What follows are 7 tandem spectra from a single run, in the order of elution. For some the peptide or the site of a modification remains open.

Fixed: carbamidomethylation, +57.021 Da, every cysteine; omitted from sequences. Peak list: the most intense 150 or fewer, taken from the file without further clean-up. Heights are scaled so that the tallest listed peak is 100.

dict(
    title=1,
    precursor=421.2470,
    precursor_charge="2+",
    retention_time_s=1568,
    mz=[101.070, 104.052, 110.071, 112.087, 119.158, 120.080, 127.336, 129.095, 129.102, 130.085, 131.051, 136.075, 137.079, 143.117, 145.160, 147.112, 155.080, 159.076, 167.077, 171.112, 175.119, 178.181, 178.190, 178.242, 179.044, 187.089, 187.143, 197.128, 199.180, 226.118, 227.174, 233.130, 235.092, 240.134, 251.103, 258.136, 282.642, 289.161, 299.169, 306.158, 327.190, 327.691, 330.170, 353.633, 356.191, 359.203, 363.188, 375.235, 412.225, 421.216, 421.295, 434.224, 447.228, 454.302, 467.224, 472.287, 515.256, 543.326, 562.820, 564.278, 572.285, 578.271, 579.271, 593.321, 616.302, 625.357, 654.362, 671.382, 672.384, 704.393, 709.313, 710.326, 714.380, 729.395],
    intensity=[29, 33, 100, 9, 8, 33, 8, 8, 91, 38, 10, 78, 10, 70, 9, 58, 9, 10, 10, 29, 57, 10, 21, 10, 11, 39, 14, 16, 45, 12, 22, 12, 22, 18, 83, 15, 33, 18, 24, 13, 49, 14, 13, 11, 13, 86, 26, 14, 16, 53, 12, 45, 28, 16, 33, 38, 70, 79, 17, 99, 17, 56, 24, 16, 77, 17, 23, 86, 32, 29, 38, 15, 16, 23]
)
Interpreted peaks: y1 at 175.119 | y3 at 359.203 | y4 at 472.287 | y5 at 543.326 | y6 at 671.382 | b2 at 171.112 | b3 at 299.169 | y6-NH3 at 654.362 | y6-H2O++ at 327.190 | a2 at 143.117 | imm(Q) at 101.070 | imm(R-NH3) at 112.087 | y6-H2O++ isotope at 327.691 | y6 isotope at 672.384
Best candidate: AVQALPSR
Probability: 98%

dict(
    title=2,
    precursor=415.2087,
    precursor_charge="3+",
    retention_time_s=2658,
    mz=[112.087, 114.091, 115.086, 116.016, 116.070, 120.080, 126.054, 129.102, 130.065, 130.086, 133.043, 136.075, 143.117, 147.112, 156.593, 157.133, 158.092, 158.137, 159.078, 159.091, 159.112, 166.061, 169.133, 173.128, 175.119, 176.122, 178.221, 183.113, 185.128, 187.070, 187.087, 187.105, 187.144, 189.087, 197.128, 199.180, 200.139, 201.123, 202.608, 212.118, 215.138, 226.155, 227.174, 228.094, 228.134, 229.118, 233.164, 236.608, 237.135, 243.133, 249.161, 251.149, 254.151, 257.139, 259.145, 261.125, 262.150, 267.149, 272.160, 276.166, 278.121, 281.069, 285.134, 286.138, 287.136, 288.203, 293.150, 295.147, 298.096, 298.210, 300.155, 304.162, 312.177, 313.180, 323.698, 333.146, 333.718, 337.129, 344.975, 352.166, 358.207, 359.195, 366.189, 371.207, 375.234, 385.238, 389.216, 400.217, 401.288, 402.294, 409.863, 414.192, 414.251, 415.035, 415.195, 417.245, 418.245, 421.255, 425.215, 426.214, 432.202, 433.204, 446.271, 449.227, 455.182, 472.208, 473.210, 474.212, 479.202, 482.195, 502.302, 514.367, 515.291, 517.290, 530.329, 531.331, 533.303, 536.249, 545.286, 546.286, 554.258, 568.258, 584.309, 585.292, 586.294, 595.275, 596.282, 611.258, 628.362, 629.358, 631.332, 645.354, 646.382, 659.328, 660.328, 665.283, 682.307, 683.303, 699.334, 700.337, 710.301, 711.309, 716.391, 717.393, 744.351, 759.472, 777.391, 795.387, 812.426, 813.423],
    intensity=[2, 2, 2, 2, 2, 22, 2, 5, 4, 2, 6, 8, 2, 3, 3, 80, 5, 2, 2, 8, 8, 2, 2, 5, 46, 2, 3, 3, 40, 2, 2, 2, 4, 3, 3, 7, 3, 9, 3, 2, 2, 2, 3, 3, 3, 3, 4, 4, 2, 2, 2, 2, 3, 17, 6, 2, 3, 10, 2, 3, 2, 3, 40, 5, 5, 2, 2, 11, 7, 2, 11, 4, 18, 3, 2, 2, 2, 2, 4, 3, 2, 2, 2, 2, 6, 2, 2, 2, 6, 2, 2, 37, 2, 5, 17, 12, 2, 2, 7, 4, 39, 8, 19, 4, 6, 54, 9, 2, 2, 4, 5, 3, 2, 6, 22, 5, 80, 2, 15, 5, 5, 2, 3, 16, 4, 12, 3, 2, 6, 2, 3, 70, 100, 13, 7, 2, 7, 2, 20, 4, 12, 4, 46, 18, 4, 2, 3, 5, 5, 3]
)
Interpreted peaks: y1 at 175.119 | y2 at 312.177 | y2++ at 156.593 | y3 at 472.208 | y3++ at 236.608 | y4 at 585.292 | y4++ at 293.150 | y5 at 699.334 | y6 at 812.426 | b2 at 285.134 | b3 at 432.202 | b4 at 545.286 | b5 at 659.328 | y1-NH3 at 158.092 | y2-NH3 at 295.147 | y3-NH3 at 455.182 | y3-NH3++ at 228.094 | y5-NH3 at 682.307 | y6-NH3 at 795.387 | a2 at 257.139 | a4 at 517.290 | a5 at 631.332 | imm(R-NH3) at 112.087 | imm(F) at 120.080 | imm(C(cam)) at 133.043 | y1 isotope at 176.122 | b2 isotope at 286.138 | y2 isotope at 313.180 | b3 isotope at 433.204 | y3 isotope at 473.210 | y3 2nd isotope at 474.212 | b4 isotope at 546.286 | y4 isotope at 586.294 | b5 isotope at 660.328 | y5 isotope at 700.337 | y6 isotope at 813.423
Best candidate: HFFINICHR
Probability: 99%
Likely co-fragmented peptide: LADLIER (2+), giving b2 at 185.128 | b3 at 300.155 | y2 at 304.162 | y3 at 417.245 | y4 at 530.329 | y5 at 645.354 | y6 at 716.391

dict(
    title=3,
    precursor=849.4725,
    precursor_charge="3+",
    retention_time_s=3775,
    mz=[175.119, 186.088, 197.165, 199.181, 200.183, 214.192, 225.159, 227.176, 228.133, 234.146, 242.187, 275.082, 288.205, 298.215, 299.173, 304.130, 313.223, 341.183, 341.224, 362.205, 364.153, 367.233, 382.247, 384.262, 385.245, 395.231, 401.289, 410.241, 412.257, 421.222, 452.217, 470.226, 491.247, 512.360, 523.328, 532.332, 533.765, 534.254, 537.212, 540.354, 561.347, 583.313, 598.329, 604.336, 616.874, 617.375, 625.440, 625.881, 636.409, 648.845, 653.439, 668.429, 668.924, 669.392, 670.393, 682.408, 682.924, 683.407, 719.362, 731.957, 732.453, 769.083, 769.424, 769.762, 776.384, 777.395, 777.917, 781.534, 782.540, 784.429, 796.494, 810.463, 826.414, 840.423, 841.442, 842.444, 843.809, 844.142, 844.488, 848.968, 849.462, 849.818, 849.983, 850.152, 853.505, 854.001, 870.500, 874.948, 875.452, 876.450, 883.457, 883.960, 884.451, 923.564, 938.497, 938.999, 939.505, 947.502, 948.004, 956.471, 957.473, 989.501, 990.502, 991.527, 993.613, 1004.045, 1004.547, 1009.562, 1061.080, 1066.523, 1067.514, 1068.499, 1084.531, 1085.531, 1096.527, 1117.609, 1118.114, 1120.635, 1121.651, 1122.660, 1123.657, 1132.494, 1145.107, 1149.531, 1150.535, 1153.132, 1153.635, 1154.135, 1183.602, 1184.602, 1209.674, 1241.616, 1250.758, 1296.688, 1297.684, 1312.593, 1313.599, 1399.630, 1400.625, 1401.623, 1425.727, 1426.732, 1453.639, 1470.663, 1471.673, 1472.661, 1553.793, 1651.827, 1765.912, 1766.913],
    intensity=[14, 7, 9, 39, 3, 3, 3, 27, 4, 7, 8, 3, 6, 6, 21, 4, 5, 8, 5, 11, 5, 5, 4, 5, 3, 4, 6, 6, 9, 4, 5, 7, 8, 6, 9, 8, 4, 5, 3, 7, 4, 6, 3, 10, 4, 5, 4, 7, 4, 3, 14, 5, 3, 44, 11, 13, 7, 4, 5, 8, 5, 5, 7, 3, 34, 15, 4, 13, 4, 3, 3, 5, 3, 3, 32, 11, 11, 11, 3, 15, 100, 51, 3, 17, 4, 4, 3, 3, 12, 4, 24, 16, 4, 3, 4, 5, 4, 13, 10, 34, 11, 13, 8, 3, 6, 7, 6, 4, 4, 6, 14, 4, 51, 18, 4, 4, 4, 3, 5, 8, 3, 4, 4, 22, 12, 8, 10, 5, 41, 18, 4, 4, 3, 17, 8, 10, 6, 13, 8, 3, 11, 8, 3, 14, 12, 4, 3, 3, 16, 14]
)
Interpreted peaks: y1 at 175.119 | y2 at 288.205 | y3 at 401.289 | y4 at 532.332 | y5 at 669.392 | y6 at 784.429 | y7 at 841.442 | y7++ at 421.222 | y8 at 956.471 | y9 at 1084.531 | y10 at 1183.602 | y11 at 1296.688 | y11++ at 648.845 | y12 at 1425.727 | y15 at 1765.912 | y15++ at 883.457 | y16++ at 947.502 | y17++ at 1004.045 | y19++ at 1117.609 | y20++ at 1153.132 | y20+++ at 769.083 | y21++ at 1209.674 | b2 at 242.187 | b3 at 313.223 | b5 at 540.354 | b6 at 653.439 | b7 at 781.534 | b9 at 993.613 | b11 at 1250.758 | b11++ at 625.881 | b13++ at 731.957 | b15++ at 853.505 | y3-NH3 at 384.262 | y8-NH3++ at 470.226 | y9-H2O at 1066.523 | y9-NH3 at 1067.514 | y9-H2O++ at 533.765 | y9-NH3++ at 534.254 | y14-NH3 at 1651.827 | y14-NH3++ at 826.414 | y15-NH3++ at 874.948 | y16-H2O++ at 938.497 | b2-NH3 at 225.159 | b4-NH3 at 410.241 | b5-NH3 at 523.328 | b6-NH3 at 636.409 | b11-H2O++ at 616.874 | b11-NH3++ at 617.375 | b15-H2O++ at 844.488 | a2 at 214.192 | a5 at 512.360 | a6 at 625.440 | precursor-NH3+++ at 843.809 | AN internal at 186.088 | IAN internal at 299.173 | KPD internal at 341.183 | IANL internal at 412.257 | PDKEI internal at 583.313 | y5 isotope at 670.393 | b13++ isotope at 732.453 | y20+++ isotope at 769.424 | y20+++ 2nd isotope at 769.762 | b7 isotope at 782.540 | y7 isotope at 842.444 | precursor-NH3+++ isotope at 844.142 | b15++ isotope at 854.001 | y15++ isotope at 883.960 | y16-H2O++ isotope at 938.999 | y16-H2O++ 2nd isotope at 939.505 | y16++ isotope at 948.004 | y8 isotope at 957.473 | y17++ isotope at 1004.547 | y9 isotope at 1085.531 | y19++ isotope at 1118.114 | y20++ isotope at 1153.635 | y20++ 2nd isotope at 1154.135 | y10 isotope at 1184.602 | y11 isotope at 1297.684 | y12 isotope at 1426.732 | y15 isotope at 1766.913
Best candidate: KIANLLKPDKEIVQDGDHMIIR
Probability: 99%
Likely co-fragmented peptide: LIASYCNVGDIEGASK (2+), giving b2 at 227.176 | y2 at 234.146 | b3 at 298.215 | y4 at 362.205 | b4 at 385.245 | y5 at 491.247 | y6 at 604.336 | y7 at 719.362 | y8 at 776.384 | y9 at 875.452 | y10 at 989.501 | y11 at 1149.531 | y12 at 1312.593 | y13 at 1399.630 | y14 at 1470.663

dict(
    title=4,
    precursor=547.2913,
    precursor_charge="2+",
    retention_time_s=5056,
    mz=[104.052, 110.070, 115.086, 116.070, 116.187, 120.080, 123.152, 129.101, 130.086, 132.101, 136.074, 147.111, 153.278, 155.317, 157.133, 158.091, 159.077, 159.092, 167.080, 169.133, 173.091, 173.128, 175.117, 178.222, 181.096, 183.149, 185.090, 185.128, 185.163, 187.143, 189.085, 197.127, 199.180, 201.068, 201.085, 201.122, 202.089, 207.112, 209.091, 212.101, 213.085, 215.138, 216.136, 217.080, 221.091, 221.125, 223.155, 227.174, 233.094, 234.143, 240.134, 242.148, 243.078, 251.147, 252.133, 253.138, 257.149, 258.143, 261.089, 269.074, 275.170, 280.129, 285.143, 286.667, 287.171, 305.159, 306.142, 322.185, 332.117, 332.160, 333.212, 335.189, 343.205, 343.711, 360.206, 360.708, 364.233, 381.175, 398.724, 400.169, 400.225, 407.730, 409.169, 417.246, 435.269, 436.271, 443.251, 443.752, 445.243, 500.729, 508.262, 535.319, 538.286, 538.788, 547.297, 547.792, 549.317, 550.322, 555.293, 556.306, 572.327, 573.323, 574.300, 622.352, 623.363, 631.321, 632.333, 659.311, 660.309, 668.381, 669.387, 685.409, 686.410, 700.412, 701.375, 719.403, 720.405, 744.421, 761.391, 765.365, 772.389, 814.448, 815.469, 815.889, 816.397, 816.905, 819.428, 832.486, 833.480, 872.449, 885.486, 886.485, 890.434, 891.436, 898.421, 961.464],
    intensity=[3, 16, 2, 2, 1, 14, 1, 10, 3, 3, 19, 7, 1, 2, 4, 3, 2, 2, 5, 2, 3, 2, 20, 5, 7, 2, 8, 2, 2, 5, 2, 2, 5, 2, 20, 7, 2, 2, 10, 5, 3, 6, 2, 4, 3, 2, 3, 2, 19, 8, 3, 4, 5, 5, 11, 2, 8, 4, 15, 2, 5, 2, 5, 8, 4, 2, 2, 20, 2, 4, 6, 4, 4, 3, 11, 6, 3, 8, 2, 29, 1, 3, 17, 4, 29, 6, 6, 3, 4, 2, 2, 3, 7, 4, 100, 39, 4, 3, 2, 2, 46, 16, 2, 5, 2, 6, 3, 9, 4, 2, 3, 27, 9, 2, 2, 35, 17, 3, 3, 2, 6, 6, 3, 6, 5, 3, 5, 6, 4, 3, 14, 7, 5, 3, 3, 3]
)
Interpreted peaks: y1 at 175.117 | y2 at 322.185 | y3 at 435.269 | y4 at 572.327 | y4++ at 286.667 | y5 at 685.409 | y5++ at 343.205 | y6 at 814.448 | y6++ at 407.730 | y7 at 885.486 | y7++ at 443.251 | b2 at 209.091 | b3 at 280.129 | b4 at 409.169 | b6 at 659.311 | b7 at 772.389 | y1-NH3 at 158.091 | y2-NH3 at 305.159 | y5-NH3 at 668.381 | y6-H2O++ at 398.724 | a2 at 181.096 | a3 at 252.133 | a4 at 381.175 | precursor-H2O++ at 538.286 | AE-CO internal at 173.091 | AE internal at 201.085 | LH-CO internal at 223.155 | LH internal at 251.147 | LHL internal at 364.233 | imm(H) at 110.070 | imm(F) at 120.080 | AE internal isotope at 202.089 | a3 isotope at 253.138 | y4++ isotope at 287.171 | y3 isotope at 436.271 | y7++ isotope at 443.752 | precursor-H2O++ isotope at 538.788 | b6 isotope at 660.309 | y5 isotope at 686.410 | y7 isotope at 886.485
Best candidate: [Gln->pyro-Glu]-QPAELHLFR
Probability: 99%
Likely co-fragmented peptide: EMLPSFLQK (2+), giving y1 at 147.111 | b2 at 261.089 | y2 at 275.170 | y4 at 535.319 | y5 at 622.352 | y6 at 719.403 | y7 at 832.486

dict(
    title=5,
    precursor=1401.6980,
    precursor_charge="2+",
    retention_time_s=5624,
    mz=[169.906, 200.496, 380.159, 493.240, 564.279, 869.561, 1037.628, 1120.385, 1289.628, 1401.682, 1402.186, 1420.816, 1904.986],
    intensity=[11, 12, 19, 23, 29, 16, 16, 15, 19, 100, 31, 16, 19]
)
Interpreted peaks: y8 at 869.561 | y18 at 1904.986 | b4 at 380.159 | b5 at 493.240 | b6 at 564.279
Best candidate: [Gln->pyro-Glu]-QNPGLAYGNPYSGIQESSSPSPLSIKK
Probability: 60%

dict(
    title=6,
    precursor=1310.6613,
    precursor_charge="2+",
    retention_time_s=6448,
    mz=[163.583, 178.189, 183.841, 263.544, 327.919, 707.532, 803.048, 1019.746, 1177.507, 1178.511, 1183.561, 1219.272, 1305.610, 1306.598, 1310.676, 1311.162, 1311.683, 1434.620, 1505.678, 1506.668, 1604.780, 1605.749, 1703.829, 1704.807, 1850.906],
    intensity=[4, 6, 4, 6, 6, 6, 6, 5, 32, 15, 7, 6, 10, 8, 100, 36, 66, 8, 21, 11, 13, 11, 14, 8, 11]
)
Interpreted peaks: y10 at 1177.507 | y11 at 1305.610 | y12 at 1434.620 | y13 at 1505.678 | y14 at 1604.780 | y15 at 1703.829 | y16 at 1850.906 | precursor++ at 1310.676 | y10 isotope at 1178.511
Best candidate: LTNTNLLFVVAEKPLCSQCEAGR
Probability: 90%

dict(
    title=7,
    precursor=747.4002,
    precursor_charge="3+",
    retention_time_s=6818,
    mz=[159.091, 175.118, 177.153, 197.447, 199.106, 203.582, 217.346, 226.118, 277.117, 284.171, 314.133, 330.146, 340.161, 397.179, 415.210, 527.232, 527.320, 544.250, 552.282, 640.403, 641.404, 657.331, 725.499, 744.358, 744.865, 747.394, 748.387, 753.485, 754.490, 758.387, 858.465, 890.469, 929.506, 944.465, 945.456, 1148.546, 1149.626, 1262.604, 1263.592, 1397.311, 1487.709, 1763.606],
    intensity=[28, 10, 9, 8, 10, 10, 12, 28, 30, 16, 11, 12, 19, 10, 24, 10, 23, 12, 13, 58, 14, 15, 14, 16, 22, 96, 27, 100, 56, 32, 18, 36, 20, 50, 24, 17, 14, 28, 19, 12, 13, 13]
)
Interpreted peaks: y2 at 284.171 | y3 at 415.210 | y4 at 544.250 | y5 at 657.331 | y6 at 758.387 | y7 at 944.465 | y9 at 1148.546 | y10 at 1262.604 | y12 at 1487.709 | y12++ at 744.358 | b5 at 527.320 | b6 at 640.403 | b7 at 753.485 | y4-NH3 at 527.232 | b4-NH3++ at 199.106 | PQ internal at 226.118 | PQN internal at 340.161 | imm(W) at 159.091 | b6 isotope at 641.404 | y12++ isotope at 744.865 | b7 isotope at 754.490
Best candidate: KGEVLLIPQNGFWTLEMHK
Probability: 99%

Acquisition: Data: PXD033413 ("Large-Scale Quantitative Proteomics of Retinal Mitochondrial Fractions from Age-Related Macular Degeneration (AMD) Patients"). The origin of the sample is Homo sapiens. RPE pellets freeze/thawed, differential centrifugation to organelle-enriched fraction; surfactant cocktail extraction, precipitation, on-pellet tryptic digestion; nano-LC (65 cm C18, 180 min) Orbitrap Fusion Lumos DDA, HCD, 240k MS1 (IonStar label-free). Recorded for this sample: material: retinal pigment epithelium, organelle-enriched fraction; clinical group: early AMD (Minnesota Grading System stage 2). Protease: trypsin. Spectra were acquired on Orbitrap Fusion Lumos.